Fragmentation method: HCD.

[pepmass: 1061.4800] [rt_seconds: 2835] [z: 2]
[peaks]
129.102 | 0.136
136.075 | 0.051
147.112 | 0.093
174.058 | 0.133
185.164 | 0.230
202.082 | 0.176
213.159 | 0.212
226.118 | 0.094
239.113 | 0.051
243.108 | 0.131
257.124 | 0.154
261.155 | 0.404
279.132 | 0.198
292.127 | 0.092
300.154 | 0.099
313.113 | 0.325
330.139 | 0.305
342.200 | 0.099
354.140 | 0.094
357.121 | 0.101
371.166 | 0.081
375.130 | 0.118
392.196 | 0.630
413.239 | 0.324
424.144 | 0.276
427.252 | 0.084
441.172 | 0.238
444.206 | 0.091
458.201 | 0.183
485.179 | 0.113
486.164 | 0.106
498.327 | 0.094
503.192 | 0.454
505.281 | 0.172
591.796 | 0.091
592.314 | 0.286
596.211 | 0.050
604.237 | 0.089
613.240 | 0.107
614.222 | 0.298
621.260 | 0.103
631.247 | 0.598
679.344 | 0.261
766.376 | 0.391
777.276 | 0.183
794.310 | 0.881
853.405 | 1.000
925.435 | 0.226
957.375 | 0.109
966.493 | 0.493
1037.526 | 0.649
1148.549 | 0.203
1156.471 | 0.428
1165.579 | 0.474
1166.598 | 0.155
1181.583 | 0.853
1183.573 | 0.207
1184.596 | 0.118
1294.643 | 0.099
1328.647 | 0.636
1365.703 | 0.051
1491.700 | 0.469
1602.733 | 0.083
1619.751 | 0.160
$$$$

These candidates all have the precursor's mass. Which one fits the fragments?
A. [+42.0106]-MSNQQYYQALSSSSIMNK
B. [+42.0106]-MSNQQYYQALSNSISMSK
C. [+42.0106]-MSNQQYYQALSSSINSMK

A fits best. Matched fragment ions of the b and y series: 21 for A, 16 for B and 18 for C.

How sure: 0.99
Fragment annotation: 129.102 (y1-H2O) | 136.075 (imm(Y)) | 147.112 (y1) | 174.058 (b1) | 202.082 (internal SN) | 243.108 (internal NQ) | 257.124 (internal QQ) | 261.155 (y2) | 292.127 (internal QY) | 330.139 (internal SNQ) | 357.121 (b3-H2O) | 371.166 (internal NQQ) | 375.130 (b3) | 392.196 (y3) | 458.201 (internal SNQQ) | 485.179 (b4-H2O) | 486.164 (b4-NH3) | 503.192 (b4) | 505.281 (y4) | 592.314 (y5) | 613.240 (b5-H2O) | 614.222 (b5-NH3) | 631.247 (b5) | 679.344 (y6) | 766.376 (y7) | 777.276 (b6-NH3) | 794.310 (b6) | 853.405 (y8) | 957.375 (b7) | 966.493 (y9) | 1037.526 (y10) | 1148.549 (y11-NH3) | 1156.471 (b9) | 1165.579 (y11) | 1328.647 (y12) | 1491.700 (y13) | 1602.733 (y14-NH3) | 1619.751 (y14)